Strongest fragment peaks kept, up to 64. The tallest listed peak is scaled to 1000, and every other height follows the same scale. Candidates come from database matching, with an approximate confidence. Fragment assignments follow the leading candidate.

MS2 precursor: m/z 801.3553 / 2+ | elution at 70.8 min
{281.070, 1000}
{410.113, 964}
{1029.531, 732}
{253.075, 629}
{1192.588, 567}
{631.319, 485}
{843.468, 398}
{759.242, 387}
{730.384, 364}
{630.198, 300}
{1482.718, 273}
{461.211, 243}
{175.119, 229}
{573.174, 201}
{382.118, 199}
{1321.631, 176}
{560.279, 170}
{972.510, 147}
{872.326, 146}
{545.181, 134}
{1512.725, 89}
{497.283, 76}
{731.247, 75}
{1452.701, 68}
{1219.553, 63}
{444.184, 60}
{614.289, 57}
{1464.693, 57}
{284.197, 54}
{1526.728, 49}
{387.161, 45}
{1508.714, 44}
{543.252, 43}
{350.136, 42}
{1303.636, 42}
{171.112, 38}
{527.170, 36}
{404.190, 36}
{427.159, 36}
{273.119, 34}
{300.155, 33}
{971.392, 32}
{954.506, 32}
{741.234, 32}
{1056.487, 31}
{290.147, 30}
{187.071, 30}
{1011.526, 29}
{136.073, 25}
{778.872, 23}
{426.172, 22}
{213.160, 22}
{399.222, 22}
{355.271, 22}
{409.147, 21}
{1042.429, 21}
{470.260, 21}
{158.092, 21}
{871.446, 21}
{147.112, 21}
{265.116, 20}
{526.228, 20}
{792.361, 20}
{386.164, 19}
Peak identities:
| m/z | ion |
|---|---|
| 175.119 | y1 |
| 290.147 | y2 |
| 404.190 | y3 |
| 461.211 | y4 |
| 560.279 | y5 |
| 631.319 | y6 |
| 730.384 | y7 |
| 843.468 | y8 |
| 972.510 | y9 |
| 1029.531 | y10 |
| 1192.588 | y11 |
| 1321.631 | y12 |
| 281.070 | b2 |
| 410.113 | b3 |
| 573.174 | b4 |
| 630.198 | b5 |
| 759.242 | b6 |
| 872.326 | b7 |
| 971.392 | b8 |
| 1042.429 | b9 |
| 158.092 | y1-NH3 |
| 273.119 | y2-NH3 |
| 387.161 | y3-NH3 |
| 444.184 | y4-NH3 |
| 543.252 | y5-NH3 |
| 614.289 | y6-NH3 |
| 954.506 | y9-H2O |
| 1011.526 | y10-H2O |
| 1303.636 | y12-H2O |
| 741.234 | b6-H2O |
| 253.075 | a2 |
| 382.118 | a3 |
| 545.181 | a4 |
| 731.247 | a6 |
| 171.112 | internal-VA |
| 187.071 | internal-GE |
| 213.160 | internal-LV |
| 284.197 | internal-LVA |
| 300.155 | internal-GEL |
| 350.136 | internal-EYG |
| 386.164 | internal-VGND |
| 399.222 | internal-GELV |
| 136.073 | Imm-Y |
Interpretation: C[+39.9949]HEYGELVAVGNDR (confidence 0.75)
Measured neutral mass: 1600.696 Da

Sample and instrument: The sample: organism: Cuerna striata; material: spermatostyles (pooled from several males); extract: SDS-PAGE gel slice, in-gel tryptic digest; fraction: gel slice 2. The digestion used trypsin. Spectra were acquired on Orbitrap Fusion Lumos.